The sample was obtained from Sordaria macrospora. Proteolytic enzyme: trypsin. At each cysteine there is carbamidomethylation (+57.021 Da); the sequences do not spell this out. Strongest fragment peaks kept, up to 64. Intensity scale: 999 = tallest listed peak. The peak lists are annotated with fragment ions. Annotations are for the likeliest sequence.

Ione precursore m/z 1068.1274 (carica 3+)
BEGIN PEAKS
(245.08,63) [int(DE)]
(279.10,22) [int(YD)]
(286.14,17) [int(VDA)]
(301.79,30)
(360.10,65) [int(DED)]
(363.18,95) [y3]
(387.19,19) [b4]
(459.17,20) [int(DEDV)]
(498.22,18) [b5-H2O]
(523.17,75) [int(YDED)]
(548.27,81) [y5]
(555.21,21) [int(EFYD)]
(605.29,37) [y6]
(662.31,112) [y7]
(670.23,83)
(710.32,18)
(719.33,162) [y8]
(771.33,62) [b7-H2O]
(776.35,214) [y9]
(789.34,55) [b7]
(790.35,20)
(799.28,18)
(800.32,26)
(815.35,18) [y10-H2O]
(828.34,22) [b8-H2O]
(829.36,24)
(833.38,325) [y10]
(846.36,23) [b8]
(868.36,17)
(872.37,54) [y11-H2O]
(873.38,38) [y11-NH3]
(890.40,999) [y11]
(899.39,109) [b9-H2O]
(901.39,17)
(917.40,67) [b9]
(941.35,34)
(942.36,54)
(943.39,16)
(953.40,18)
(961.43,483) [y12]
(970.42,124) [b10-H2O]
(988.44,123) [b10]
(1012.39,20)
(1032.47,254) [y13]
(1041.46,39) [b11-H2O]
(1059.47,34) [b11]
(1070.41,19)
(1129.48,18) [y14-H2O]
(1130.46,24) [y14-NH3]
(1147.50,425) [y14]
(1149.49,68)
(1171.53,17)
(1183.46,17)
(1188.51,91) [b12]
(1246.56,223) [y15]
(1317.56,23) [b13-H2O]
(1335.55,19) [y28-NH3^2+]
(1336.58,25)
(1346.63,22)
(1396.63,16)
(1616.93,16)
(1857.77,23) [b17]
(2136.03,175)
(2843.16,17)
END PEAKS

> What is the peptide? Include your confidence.
ATVDECLGAAAEFYDEDVVDAAGGGGGGGQSEK
Confidence: almost certain

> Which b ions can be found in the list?
b4, b7, b8, b9, b10, b11, b12 and b17.

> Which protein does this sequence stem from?
MYND-type domain-containing protein (SMACR_05877, A0A8S8ZI91), residues 67 to 99.

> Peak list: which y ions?
y3, y5, y6, y7, y8, y9, y10, y11, y12, y13, y14 and y15.

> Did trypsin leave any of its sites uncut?
None were missed.